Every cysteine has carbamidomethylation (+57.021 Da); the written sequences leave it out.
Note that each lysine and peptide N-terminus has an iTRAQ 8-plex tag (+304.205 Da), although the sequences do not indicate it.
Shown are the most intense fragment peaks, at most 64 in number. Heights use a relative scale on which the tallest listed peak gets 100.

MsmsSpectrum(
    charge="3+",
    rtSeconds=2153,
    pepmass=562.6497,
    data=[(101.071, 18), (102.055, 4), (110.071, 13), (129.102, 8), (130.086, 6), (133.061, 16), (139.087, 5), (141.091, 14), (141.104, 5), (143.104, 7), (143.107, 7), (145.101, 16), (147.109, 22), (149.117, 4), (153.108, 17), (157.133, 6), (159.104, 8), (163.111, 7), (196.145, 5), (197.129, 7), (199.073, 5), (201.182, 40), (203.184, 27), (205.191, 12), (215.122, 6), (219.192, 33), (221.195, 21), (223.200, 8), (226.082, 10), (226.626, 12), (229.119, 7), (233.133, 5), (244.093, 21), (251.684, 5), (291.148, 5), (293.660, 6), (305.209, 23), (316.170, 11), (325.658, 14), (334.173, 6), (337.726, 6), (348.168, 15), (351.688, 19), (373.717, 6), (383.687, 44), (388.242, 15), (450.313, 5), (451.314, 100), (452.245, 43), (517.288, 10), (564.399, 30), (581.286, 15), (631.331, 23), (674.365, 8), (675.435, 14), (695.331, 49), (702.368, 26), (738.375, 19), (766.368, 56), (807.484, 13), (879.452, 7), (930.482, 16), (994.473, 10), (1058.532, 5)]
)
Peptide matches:
1) M(+15.99)ENALDQLK (0.99)
Calculated monoisotopic mass: 1684.9279 Da
Error: -0.4 ppm
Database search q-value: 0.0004
Order not fixed by the main ion series: none
Fragment ions: 101.071 (imm. Q); 102.055 (imm. E); 305.209 (tag ion); 451.314 (y1); 452.245 (b1); 517.288 (b2-CH4SO); 564.399 (y2); 581.286 (b2); 631.331 (b3-CH4SO); 675.435 (y3-NH3); 695.331 (b3); 702.368 (b4-CH4SO); 738.375 (a4); 766.368 (b4); 807.484 (y4); 879.452 (b5); 930.482 (b6-CH4SO); 994.473 (b6); 1058.532 (b7-CH4SO)

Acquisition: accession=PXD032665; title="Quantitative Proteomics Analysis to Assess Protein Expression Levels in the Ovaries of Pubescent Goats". The biological source of the sample is Capra hircus. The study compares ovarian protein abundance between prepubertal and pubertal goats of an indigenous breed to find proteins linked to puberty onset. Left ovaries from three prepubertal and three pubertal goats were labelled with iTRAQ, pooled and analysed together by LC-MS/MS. Conditions of this sample: strain: Anhui white goat; material: ovary; itraq mix: prepubertal and pubertal ovaries. Protein digestion was performed with trypsin. Instrument: Q Exactive HF.